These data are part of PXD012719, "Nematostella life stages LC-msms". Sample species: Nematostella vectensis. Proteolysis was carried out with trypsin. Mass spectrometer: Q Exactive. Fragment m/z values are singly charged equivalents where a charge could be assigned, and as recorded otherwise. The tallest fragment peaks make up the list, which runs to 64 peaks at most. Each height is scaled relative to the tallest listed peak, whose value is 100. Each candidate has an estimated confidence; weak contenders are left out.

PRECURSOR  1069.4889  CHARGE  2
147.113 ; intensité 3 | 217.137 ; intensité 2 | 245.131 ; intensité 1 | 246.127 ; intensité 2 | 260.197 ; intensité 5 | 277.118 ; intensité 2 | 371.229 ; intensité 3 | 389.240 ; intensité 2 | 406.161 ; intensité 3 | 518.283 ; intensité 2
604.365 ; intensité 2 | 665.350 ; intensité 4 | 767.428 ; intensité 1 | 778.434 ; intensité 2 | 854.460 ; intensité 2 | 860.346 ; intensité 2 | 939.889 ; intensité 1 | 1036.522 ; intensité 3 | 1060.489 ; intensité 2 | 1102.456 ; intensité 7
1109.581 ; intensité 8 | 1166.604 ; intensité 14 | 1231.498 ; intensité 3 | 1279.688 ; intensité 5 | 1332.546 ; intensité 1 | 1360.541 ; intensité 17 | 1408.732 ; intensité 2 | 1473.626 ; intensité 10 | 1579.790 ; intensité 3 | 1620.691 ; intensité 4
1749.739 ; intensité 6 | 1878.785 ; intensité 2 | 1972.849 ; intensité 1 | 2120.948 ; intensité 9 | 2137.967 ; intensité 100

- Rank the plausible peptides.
  C[+57.0215]LANNREEDEEIFEELK
Confidence: 99%

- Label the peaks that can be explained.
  {"147.11": "y1", "246.13": "a2", "260.20": "y2", "371.23": "y3-H2O", "389.24": "y3", "406.16": "int. FEE", "518.28": "y4", "665.35": "y5", "778.43": "y6", "939.89": "b15²⁺", "1036.52": "y8", "1060.49": "precursor-H2O²⁺", "1102.46": "b9", "1231.50": "b10", "1332.55": "a11", "1360.54": "b11", "1473.63": "b12", "1620.69": "b13", "1749.74": "b14", "1878.79": "b15", "2137.97": "precursor"}

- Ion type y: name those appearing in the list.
  y1, y2, y3, y4, y5, y6 and y8.

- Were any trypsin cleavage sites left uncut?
  The peptide has 1, after R6.

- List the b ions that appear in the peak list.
  b9, b10, b11, b12, b13, b14 and b15.

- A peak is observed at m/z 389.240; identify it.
  m/z 389.240 is due to y3, that is, the last 3 residues (ELK), charge 1+.